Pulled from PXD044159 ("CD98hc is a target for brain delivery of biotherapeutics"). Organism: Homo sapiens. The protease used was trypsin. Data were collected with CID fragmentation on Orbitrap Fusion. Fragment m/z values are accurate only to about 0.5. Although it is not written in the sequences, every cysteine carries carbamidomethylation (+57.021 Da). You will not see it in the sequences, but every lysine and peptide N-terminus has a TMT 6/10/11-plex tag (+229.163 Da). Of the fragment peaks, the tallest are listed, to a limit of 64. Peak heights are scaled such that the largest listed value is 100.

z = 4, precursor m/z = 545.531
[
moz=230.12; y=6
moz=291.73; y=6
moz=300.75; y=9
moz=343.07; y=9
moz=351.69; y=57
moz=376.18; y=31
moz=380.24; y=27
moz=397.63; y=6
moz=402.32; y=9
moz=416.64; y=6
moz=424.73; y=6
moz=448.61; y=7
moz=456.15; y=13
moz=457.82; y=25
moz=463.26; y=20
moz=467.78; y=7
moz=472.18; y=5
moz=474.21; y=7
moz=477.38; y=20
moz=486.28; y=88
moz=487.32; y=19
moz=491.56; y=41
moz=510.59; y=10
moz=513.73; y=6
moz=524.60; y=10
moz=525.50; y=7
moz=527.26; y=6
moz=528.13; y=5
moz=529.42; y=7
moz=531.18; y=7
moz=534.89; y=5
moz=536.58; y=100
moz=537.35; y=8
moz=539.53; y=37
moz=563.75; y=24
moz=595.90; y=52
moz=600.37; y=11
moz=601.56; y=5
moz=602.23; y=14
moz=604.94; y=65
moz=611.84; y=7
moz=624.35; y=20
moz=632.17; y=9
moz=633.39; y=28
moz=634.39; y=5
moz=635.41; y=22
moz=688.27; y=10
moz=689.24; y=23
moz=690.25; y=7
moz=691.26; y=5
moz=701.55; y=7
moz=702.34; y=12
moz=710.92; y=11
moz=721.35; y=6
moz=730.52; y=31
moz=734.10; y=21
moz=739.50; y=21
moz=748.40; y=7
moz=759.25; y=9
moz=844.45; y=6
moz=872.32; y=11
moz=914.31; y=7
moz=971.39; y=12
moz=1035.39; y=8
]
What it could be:
#1 N(+0.98)GETGPQGPPGPTGPGGDK - 0.95
Mods: deamidation on N1
Source protein: Collagen alpha-1(III) chain (COL3A1, P02461)
Precursor neutral mass: 2178.095 Da
Order not fixed by the main ion series: N1-E3, P6-Q7, P10-G11, P12-T13, P15-D18
Ions assigned: 351.69 -> y5(2+), 376.18 -> y1, 380.24 -> y6(2+), 457.82 -> b7(2+), 474.21 -> y2-NH3, 486.28 -> b8(2+), 531.18 -> b3, 534.89 -> b9(2+), 595.90 -> y11-H2O(2+), 604.94 -> y11(2+), 611.84 -> b11(2+), 624.35 -> y12-H2O(2+), 632.17 -> b4, 633.39 -> y12(2+), 688.27 -> y13-H2O(2+), 689.24 -> b5, 690.25 -> b5 M+1, 702.34 -> y5, 710.92 -> b13(2+), 730.52 -> b14-H2O(2+), 739.50 -> b14(2+), 759.25 -> y6, 914.31 -> b7, 971.39 -> b8